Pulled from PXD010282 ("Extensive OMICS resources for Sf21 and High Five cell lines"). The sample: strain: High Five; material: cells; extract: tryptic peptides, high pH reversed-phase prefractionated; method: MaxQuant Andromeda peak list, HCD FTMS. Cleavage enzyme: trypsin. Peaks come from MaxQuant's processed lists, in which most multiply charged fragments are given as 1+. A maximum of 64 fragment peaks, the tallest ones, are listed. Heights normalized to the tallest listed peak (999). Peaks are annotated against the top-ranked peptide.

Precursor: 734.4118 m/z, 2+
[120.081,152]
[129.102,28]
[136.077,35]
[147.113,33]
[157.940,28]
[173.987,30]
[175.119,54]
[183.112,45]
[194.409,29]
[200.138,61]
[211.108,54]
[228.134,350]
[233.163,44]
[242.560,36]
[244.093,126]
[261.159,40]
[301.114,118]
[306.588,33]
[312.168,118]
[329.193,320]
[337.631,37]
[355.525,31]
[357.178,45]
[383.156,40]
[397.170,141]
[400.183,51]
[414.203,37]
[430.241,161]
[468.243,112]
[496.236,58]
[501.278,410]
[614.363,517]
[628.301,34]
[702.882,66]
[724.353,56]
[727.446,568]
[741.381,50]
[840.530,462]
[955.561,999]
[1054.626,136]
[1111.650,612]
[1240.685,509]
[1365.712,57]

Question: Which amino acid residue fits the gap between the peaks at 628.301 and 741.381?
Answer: Between the peaks lies a gap of 113.080, matching leucine or isoleucine (L/I), for which the residue mass is 113.084.

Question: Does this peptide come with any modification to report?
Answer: No modification to report.

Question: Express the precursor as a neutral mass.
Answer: First m/z − 1.00728, then × 2: 1466.809 Da.

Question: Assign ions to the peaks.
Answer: 175.12: y1 | 329.19: y3 | 430.24: y4 | 501.28: y5 | 614.36: y6 | 727.45: y7 | 840.53: y8 | 955.56: y9 | 1054.63: y10 | 1111.65: y11 | 1240.69: y12 | 228.13: b2 | 357.18: b3 | 414.20: b4 | 628.30: b6 | 741.38: b7 | 312.17: y3-NH3 | 211.11: b2-NH3 | 397.17: b4-NH3 | 496.24: b5-NH3 | 724.35: b7-NH3 | 200.14: a2 | 244.09: internal-NE | 301.11: internal-NEG | 400.18: internal-NEGV

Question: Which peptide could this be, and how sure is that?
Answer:
- LNEGVDILIATPGR: 99%

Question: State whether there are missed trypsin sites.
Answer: None present.

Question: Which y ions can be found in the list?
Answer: y1, y3, y4, y5, y6, y7, y8, y9, y10, y11 and y12.